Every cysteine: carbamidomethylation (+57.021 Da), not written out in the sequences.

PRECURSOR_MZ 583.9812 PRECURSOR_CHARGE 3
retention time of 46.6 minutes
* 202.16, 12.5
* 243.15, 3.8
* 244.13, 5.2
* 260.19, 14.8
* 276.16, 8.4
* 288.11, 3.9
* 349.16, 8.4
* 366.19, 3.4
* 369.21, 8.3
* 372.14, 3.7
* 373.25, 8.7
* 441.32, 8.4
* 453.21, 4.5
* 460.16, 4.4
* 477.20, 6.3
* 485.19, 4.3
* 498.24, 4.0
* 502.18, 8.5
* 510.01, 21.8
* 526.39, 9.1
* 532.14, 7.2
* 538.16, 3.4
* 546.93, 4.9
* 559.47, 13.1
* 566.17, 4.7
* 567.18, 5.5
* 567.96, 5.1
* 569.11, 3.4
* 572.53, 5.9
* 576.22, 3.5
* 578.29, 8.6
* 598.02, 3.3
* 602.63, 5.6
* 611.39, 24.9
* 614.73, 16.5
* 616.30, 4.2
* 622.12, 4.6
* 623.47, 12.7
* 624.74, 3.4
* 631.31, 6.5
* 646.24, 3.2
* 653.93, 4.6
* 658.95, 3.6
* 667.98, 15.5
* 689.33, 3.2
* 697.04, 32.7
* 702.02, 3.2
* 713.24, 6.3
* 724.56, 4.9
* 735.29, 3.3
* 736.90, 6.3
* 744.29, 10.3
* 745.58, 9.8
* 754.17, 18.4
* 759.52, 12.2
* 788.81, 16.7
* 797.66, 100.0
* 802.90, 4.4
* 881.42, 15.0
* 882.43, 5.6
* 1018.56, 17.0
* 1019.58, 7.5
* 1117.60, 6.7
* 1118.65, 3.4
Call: GVSNFQVHHLEELLK 99%
Mods: none | Molecular formula: C79H124N22O23 | Precursor mass error: +0.5 ppm | Explained intensity: 58% | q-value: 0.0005 | Protein: Glyoxal reductase (yvgN, O32210) | Protein positions: 139-153 | Taxon: Bacillus subtilis | Observed mass: 1748.922 Da | Stretches of unproven order: G1-V2, L14-K15
What each peak is: 797.66 -> y13^2+, 697.04 -> y11^2+, 510.01 -> y8^2+, 754.17 -> y12^2+, 1018.56 -> y8, 788.81 -> y13-NH3^2+ or y13-H2O^2+, 881.42 -> y7, 260.19 -> y2, 559.47 -> y9^2+, 623.47 -> y10^2+, 744.29 -> y6, 373.25 -> y3, 578.29 -> p-H2O^3+, 502.18 -> y4, 441.32 -> y7^2+, 1019.58 -> y8 isotope, 1117.60 -> y9, 631.31 -> y5, 477.20 -> a5, 882.43 -> y7 isotope, 244.13 -> b3, 243.15 -> y2-NH3, 624.74 -> b11^2+, 1118.65 -> y9 isotope, 689.33 -> b12^2+

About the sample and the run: Sampled organism(s): Bacillus subtilis subsp. subtilis NCIB 3610 = ATCC 6051 = DSM 10. Conditions of this sample: strain: NCIB 3610; material: pellicle biofilm cells; time: 32 h. enzyme=trypsin. Precursor fragmentation: HCD. Fragment m/z values are accurate only to about 0.5.